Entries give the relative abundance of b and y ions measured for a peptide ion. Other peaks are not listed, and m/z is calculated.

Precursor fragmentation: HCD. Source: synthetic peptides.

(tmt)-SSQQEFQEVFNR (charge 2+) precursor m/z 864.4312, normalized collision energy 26
175.119	63 y1
289.162	15 y2
317.202	49 b1
404.234	30 b2
436.230	34 y3
532.293	44 b3
535.299	83 y4
660.351	35 b4
664.341	24 y5
789.394	90 b5
792.400	21 y6
936.462	39 b6
939.468	67 y7
1064.521	35 b7
1068.511	34 y8
1193.564	100 b8
1196.569	33 y9
1292.632	56 b9
1324.628	19 y10
1411.660	50 y11
1439.700	24 b10
1553.743	36 b11

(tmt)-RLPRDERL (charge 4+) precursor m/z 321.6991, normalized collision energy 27
132.102	8 y1
193.639	54 b1^2
250.181	20 b2^2
251.508	12 b4^3
262.480	5 y6^3
288.203	23 y2
289.850	71 b5^3
298.708	6 b3^2
332.864	13 b6^3
344.690	6 y5^2
376.758	6 b4^2
384.898	8 b7^3
386.271	9 b1
393.217	100 y6^2
417.246	58 y3
434.272	11 b5^2
449.759	28 y7^2
498.793	10 b6^2
532.273	18 y4

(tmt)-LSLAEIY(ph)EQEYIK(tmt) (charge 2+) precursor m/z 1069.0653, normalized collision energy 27
343.254	34 b1
376.276	100 y1
430.286	18 b2
489.360	27 y2
543.370	27 b3
614.407	23 b4
652.423	17 y3
743.450	26 b5
781.466	10 y4
856.534	24 b6
909.524	10 y5
1099.564	10 b7
1281.597	16 y7
1394.681	18 y8
1485.708	11 b10
1594.760	11 y10
1761.855	23 b12
1794.876	11 y12

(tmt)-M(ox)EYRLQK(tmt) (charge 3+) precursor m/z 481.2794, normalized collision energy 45
376.276	100 y1
377.206	10 b1
387.263	6 y4^2
468.795	55 y5^2
504.334	68 y2
506.248	10 b2
533.316	28 y6^2
617.418	53 y3

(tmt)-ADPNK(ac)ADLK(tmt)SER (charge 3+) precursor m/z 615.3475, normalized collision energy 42
175.119	31 y1
301.207	13 b1
304.162	2 y2
374.729	3 y4^2
391.194	5 y3
399.221	8 b5^2
416.234	100 b2
431.271	48 y5^2
488.785	4 y6^2
513.287	2 b3
524.303	3 y7^2
609.356	7 y8^2
627.330	8 b4
666.378	6 y9^2
714.904	88 y10^2
727.424	3 b9^2
772.418	6 y11^2
797.435	5 b5
835.462	5 b11^2
861.536	7 y5
868.473	2 b6
976.562	5 y6
983.500	13 b7
1047.600	5 y7
1217.705	3 y8

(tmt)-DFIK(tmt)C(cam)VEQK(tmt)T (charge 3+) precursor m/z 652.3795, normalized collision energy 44
120.066	1 y1
345.197	100 b1
477.323	14 y2
481.807	10 b4^2
492.266	51 b2
561.823	13 b5^2
605.350	28 b3
611.357	4 b6^2
675.878	11 b7^2
732.436	3 y8^2
734.425	10 y4
739.908	4 b8^2
805.971	2 y9^2
833.493	5 y5
962.608	2 b4
993.524	7 y6
1122.638	2 b5
1350.781	1 y7

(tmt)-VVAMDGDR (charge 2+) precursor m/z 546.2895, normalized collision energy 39
175.119	81 y1
290.146	2 y2
329.239	38 b1
347.167	100 y3
428.307	20 b2
462.194	7 y4
499.344	22 b3
593.235	2 y5
630.385	7 b4
664.272	4 y6
745.412	18 b5
763.340	10 y7
802.433	2 b6
917.460	7 b7

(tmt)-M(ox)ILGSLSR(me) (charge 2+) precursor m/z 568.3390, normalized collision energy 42
189.135	100 y1
276.167	7 y2
377.206	17 b1
389.251	7 y3
476.283	5 y4
490.290	9 b2
533.304	33 y5
603.374	3 b3
646.388	32 y6
660.395	5 b4
747.427	8 b5
759.472	29 y7
860.511	3 b6
947.543	1 b7